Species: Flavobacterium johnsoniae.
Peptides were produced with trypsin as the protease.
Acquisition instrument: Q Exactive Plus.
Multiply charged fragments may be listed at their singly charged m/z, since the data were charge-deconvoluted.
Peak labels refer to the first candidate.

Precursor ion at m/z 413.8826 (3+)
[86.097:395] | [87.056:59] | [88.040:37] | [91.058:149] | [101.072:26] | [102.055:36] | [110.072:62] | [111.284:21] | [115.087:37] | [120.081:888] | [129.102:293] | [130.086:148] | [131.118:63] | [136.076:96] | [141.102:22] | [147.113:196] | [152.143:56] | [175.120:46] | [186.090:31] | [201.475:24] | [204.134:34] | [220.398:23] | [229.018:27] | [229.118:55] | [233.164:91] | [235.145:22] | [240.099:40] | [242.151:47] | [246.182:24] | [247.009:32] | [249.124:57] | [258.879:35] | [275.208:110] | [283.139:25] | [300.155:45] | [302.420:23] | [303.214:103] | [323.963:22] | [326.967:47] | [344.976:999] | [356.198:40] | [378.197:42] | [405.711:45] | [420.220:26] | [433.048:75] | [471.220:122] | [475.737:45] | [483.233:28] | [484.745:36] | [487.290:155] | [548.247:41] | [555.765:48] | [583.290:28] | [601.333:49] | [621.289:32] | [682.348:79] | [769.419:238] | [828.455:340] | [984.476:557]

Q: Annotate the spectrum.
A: y1 +K 147.113, y2 +K 275.208, y4 +PD 487.290, y5 +N 601.333, y7 +PA 769.419, b2 +IQ 242.151, b3 +N 356.198, b4 +D 471.220, y1-H2O 129.102, y1-NH3 130.086, y4-H2O^2 235.145, int PAN 283.139, imm L/I 86.097, imm N 87.056, imm D 88.040, imm Q 101.072

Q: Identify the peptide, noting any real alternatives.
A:
* IQNDPANPDKK, 99%

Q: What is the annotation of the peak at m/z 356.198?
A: m/z 356.198 is due to b3, that is, the first 3 residues (IQN), charge 1+.

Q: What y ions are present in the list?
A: y1, y2, y4, y5 and y7.

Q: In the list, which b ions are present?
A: b2, b3 and b4.

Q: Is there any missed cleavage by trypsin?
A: 1 found, after K10.